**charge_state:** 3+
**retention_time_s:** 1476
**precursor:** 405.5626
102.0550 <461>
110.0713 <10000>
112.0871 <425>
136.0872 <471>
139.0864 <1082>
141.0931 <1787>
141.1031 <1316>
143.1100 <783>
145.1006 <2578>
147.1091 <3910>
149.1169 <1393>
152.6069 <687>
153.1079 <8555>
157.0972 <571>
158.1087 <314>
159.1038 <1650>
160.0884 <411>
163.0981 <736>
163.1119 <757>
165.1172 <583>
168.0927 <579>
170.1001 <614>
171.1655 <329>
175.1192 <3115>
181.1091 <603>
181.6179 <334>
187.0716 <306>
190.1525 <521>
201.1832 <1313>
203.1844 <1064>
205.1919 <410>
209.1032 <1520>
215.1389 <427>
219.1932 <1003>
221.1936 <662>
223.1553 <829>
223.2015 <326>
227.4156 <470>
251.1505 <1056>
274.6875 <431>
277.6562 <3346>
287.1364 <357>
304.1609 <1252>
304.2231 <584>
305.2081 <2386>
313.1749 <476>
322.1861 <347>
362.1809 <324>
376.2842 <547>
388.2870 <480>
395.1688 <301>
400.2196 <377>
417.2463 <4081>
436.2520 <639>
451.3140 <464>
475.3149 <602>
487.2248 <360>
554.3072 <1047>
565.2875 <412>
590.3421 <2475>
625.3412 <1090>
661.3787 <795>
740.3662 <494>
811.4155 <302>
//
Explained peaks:
175.1192: y1
304.1609: y2
417.2463: y3
554.3072: y4
277.6562: y4++
625.3412: y5
313.1749: y5++
740.3662: y6
811.4155: y7
475.3149: b2
590.3421: b3
661.3787: b4
287.1364: y2-NH3
400.2196: y3-NH3
362.1809: y6-NH3++
376.2842: a1
322.1861: internal AHL
395.1688: internal ADAH
102.0550: imm. E
110.0713: imm. H
112.0871: imm. R-NH3
Call: [iTRAQ8plex]-VADAHLER
Chance of being right: 99%
Modified residues: an iTRAQ 8-plex tag on the N-terminus | Molecular formula: C45[13C]7H87N16[15N]O16 | Calculated mass: 1213.6722 Da | Mass error: -5.1 ppm | Intensity explained: 41% | Bond coverage: 7 of 7 | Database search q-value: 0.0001 | Order not fixed by the main ion series: none

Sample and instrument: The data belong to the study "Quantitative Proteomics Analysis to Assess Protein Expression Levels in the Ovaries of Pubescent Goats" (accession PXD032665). The biological source of the sample is Capra hircus. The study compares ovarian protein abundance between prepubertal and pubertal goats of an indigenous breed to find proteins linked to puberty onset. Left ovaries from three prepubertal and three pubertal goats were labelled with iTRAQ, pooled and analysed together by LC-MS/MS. The sample: strain: Anhui white goat; material: ovary; itraq mix: prepubertal and pubertal ovaries. Proteins were cut into peptides with trypsin. The peptides were measured on Q Exactive HF.